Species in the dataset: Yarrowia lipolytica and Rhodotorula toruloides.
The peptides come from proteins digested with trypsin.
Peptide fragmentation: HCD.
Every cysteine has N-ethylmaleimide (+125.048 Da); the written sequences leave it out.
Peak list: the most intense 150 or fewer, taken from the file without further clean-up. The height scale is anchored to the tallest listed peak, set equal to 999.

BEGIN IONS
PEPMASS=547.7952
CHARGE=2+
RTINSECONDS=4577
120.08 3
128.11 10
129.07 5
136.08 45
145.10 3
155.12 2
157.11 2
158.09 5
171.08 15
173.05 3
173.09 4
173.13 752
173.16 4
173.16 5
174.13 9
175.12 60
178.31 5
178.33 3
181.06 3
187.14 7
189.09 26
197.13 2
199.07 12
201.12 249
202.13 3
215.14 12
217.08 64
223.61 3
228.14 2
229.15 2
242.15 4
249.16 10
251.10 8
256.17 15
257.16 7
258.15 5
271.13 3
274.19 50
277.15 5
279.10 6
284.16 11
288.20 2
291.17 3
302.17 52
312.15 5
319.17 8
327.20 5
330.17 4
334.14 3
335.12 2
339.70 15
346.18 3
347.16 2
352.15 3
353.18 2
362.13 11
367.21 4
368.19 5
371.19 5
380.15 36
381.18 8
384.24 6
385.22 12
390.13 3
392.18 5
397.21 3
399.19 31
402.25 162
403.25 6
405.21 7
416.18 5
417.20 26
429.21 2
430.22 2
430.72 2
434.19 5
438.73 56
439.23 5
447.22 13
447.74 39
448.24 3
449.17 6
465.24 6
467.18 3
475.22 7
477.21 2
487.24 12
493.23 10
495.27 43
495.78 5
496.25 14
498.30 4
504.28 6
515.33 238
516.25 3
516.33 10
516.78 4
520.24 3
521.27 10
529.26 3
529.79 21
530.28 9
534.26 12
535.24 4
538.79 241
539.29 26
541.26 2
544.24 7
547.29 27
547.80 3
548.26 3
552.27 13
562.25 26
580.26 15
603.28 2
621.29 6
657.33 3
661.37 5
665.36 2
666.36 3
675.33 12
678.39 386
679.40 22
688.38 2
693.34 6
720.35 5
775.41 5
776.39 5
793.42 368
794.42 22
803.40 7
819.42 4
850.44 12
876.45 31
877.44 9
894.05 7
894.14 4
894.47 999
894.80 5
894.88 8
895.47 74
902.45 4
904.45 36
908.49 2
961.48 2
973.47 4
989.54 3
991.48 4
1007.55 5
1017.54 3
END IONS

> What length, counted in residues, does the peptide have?
Number of residues: 9.

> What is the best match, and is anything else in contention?
SLTDYIQVR - 99%

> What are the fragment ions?
136.08 [imm Y], 157.11 [y1-H2O], 158.09 [y1-NH3], 173.13 [a2], 174.13 [a2 13C], 175.12 [y1], 187.14 [internal LT-CO], 189.09 [internal TD-CO], 197.13 [internal LT-H2O], 199.07 [internal TD-H2O], 201.12 [b2], 202.13 [b2 13C], 215.14 [internal LT], 217.08 [internal TD], 228.14 [internal QV], 242.15 [internal IQ], 249.16 [internal YI-CO], 251.10 [internal DY-CO], 274.19 [y2], 277.15 [internal YI], 279.10 [internal DY], 284.16 [b3-H2O], 302.17 [b3], 312.15 [internal LTD-H2O], 330.17 [internal LTD], 339.70 [y5++], 362.13 [internal TDY-H2O], 380.15 [internal TDY], 384.24 [y3-H2O], 385.22 [y3-NH3], 392.18 [internal DYI], 397.21 [y6++], 399.19 [b4-H2O], 402.25 [y3], 403.25 [y3 13C], 405.21 [internal YIQ], 417.20 [b4], 438.73 [y7-H2O++], 439.23 [y7-H2O++ 13C], 447.74 [y7++], 448.24 [y7++ 13C], 493.23 [internal LTDY], 495.27 [y8-H2O++], 495.78 [y8-H2O++ 13C], 498.30 [y4-NH3], 504.28 [y8++], 515.33 [y4], 516.33 [y4 13C], 520.24 [internal DYIQ], 538.79 [p-H2O++], 539.29 [p-H2O++ 13C], 547.80 [p++], 552.27 [a5], 562.25 [b5-H2O], 580.26 [b5], 661.37 [y5-NH3], 675.33 [b6-H2O], 678.39 [y5], 679.40 [y5 13C], 693.34 [b6], 775.41 [y6-H2O], 776.39 [y6-NH3], 793.42 [y6], 794.42 [y6 13C], 803.40 [b7-H2O], 876.45 [y7-H2O], 877.44 [y7-NH3], 894.47 [y7], 895.47 [y7 13C], 902.45 [b8-H2O], 989.54 [y8-H2O], 1007.55 [y8]

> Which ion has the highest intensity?
m/z 894.47 is due to y7, that is, the last 7 residues (TDYIQVR), charge 1+.

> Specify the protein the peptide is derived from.
40S ribosomal protein s5 (Rt10032_c05g2268, A0A511KD00, Rhodotorula toruloides), residues 63 to 71; it is shared, with other genes numbering 1.

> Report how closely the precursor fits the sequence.
The expected m/z is 547.7957, making the error -0.8 ppm.

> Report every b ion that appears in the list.
b2, b3, b4, b5 and b6.